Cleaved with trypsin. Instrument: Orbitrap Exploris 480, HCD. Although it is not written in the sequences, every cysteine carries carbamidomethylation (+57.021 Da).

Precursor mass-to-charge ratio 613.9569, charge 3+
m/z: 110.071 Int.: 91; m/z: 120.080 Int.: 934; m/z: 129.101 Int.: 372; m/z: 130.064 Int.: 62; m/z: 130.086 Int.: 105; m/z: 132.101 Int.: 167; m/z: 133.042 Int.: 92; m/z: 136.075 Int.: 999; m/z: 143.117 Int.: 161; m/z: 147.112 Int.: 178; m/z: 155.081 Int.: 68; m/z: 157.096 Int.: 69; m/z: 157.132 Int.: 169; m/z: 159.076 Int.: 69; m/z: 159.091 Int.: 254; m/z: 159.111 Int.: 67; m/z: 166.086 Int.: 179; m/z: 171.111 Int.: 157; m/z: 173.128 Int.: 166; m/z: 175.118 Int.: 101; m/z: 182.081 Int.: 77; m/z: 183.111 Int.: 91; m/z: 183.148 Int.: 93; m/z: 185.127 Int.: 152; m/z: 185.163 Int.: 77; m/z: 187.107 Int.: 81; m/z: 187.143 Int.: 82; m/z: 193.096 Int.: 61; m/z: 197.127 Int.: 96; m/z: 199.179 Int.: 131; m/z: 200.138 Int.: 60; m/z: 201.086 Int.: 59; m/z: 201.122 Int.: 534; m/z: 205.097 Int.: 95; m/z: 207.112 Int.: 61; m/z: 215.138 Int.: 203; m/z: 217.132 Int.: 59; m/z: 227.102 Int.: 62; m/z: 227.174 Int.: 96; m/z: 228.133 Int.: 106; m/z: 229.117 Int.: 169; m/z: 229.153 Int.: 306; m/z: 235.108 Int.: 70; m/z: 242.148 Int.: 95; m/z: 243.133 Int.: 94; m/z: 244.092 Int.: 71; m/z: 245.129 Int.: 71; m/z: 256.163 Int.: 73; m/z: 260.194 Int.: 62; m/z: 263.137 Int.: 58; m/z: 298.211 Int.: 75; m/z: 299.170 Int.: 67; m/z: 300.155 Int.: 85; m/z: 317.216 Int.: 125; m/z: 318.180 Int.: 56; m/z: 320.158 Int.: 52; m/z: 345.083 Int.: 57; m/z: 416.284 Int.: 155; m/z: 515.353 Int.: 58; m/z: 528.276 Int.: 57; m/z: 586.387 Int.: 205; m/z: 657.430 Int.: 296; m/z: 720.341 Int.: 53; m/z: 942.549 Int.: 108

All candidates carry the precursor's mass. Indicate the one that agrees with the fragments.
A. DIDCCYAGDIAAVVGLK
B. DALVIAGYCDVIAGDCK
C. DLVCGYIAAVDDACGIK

DIDCCYAGDIAAVVGLK, option A. Matches (b and y ions) = 10 for A, 2 for B and 5 for C.

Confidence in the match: high, 99%
Peak identities: 129.101 -> y1-18, 130.086 -> y1-17, 133.042 -> C(cam) immonium, 136.075 -> Y immonium, 147.112 -> y1, 159.111 -> y3^2+, 201.122 -> a2, 229.117 -> b2, 242.148 -> int. AAV, 244.092 -> int. AGD, 256.163 -> int. IAA, 260.194 -> y2, 300.155 -> int. DIA, 317.216 -> y3, 416.284 -> y4, 515.353 -> y5, 586.387 -> y6, 657.430 -> y7, 942.549 -> y10